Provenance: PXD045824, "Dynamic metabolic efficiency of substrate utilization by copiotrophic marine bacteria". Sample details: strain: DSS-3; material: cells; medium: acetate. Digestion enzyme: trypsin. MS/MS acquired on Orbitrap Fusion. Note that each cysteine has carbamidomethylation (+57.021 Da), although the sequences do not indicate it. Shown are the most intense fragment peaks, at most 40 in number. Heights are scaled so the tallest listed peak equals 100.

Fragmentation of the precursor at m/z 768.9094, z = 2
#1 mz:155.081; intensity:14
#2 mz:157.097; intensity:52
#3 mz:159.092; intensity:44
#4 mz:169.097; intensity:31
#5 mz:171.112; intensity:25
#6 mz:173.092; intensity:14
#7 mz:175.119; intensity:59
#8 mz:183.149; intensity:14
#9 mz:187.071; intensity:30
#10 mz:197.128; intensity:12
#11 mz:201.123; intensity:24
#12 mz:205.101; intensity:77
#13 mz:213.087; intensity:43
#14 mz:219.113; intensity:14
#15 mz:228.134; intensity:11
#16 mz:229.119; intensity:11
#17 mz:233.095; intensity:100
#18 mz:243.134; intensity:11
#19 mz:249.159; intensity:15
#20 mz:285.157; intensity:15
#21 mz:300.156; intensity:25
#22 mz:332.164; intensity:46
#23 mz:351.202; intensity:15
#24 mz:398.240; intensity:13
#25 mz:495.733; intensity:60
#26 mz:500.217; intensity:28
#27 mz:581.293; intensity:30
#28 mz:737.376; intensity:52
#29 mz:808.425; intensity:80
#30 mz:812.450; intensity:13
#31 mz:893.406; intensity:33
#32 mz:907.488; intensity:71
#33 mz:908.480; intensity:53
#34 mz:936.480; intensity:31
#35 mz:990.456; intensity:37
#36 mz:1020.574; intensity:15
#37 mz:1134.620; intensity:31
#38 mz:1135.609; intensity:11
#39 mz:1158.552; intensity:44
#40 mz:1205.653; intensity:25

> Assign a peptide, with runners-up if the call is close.
- TMVANLVAGVTEGFK | 0.99

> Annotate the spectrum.
* 233.095 = b2
* 808.425 = y8
* 205.101 = a2
* 907.488 = y9
* 157.097 = int GV
* 737.376 = y7
* 332.164 = b3
* 1134.620 = y11
* 581.293 = y5
* 187.071 = int EG
* 500.217 = b5-NH3
* 1205.653 = y12
* 171.112 = int VA
* 201.123 = int VT
* 1020.574 = y10
* 285.157 = int VAN
* 351.202 = y3
* 398.240 = int VANL
* 228.134 = int NL

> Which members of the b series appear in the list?
b2 and b3.

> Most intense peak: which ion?
The m/z 233.095 peak is b2, meaning the first 2 residues (TM), charge 1+.

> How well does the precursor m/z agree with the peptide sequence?
Theoretical m/z 768.9082; mass error +1.6 ppm.